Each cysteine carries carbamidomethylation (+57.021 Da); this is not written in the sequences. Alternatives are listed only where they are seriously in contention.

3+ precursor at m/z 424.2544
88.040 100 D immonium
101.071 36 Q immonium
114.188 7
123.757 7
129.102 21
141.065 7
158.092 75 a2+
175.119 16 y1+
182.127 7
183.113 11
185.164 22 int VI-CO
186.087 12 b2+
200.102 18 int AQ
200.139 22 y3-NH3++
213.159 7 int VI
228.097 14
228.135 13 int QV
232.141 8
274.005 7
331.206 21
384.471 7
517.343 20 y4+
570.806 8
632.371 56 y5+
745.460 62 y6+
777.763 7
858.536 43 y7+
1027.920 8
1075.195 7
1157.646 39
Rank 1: NAQVIIDTLKR
Reliability: secure, 99%
Mods: none; Elemental formula: C55H99N17O17; Matched intensity: 73%; Backbone bonds with an ion: 6 of 10; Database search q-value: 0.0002; From protein: Putative ferritin, Dps family protein (dps2, A0A060HLA0); Observed mass: 1269.741 Da; Residues the ladder does not order: N1-A2, Q3-V4, T8-K10

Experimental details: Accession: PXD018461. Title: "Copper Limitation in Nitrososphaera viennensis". Source species: Nitrososphaera viennensis EN76. Sample conditions: strain: EN76; material: cells; treatment: copper limitation (TETA chelator); time: 13 days; extract: TRIzol protein extract. Digestion of the proteins employed trypsin. Recorded on Q Exactive Plus. Where isotope peaks gave a fragment's charge, it was converted to its singly charged m/z.